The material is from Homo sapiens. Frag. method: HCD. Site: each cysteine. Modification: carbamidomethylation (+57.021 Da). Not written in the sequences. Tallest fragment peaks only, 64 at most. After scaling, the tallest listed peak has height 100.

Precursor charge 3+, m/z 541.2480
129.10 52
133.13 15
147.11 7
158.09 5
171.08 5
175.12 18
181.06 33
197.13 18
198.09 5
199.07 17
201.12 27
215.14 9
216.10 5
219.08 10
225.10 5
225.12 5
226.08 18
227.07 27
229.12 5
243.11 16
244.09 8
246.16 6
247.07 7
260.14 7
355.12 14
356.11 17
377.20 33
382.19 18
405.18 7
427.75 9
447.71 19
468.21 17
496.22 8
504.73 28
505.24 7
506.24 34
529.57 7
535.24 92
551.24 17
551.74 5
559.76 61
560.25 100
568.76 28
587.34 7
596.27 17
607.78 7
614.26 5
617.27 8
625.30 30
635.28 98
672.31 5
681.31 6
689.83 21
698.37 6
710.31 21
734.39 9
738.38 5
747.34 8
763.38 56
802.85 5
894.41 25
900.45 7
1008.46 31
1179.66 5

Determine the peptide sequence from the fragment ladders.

For precursor m/z 541.2480 and charge 3+: neutral mass 1620.722 Da.

Here is the y series, read from the C-terminus and starting from water plus a proton (19.018):
y1 175.12: +156.10 = R
y2 246.16: +71.04 = A
y3 377.20: +131.04 = M
y4 506.24: +129.04 = E
y5 635.28: +129.04 = E
y6 763.38: +128.10 = K
y7 894.41: +131.03 = M
y8 1008.46: +114.05 = N
Delta mass, final y ion to intact peptide (MH+): 613.27 = a gap, not read here

So far the sequence reads [gap 613.27]NMKEEMAR, with masses in place of the unread parts.

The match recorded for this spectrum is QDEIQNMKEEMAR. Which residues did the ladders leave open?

QDEIQ accounts for the 613.27 gap (calc. 613.271).
Its calculated mass is 1620.724 Da, and the precursor gives 1620.722.

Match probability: 99%
Assignments:
158.09: y1-NH3+
175.12: y1+
216.10: a2+
226.08: b2-H2O+
227.07: b2-NH3+
243.11: QN internal
244.09: b2+
246.16: y2+
260.14: MK internal
355.12: b3-H2O+
356.11: b3-NH3+
377.20: y3+
382.19: y6++
447.71: y7++
468.21: b4-H2O+
496.22: y8-NH3++
504.73: y8++
506.24: y4+
535.24: precursor-H2O+++
559.76: y9-H2O++
560.25: y9-NH3++
568.76: y9++
596.27: b5-H2O+
614.26: b10-H2O++
617.27: y5-H2O+
625.30: y10++
635.28: y5+
681.31: y11-NH3++
689.83: y11++
710.31: b6-H2O+
747.34: y12++
763.38: y6+
894.41: y7+
1008.46: y8+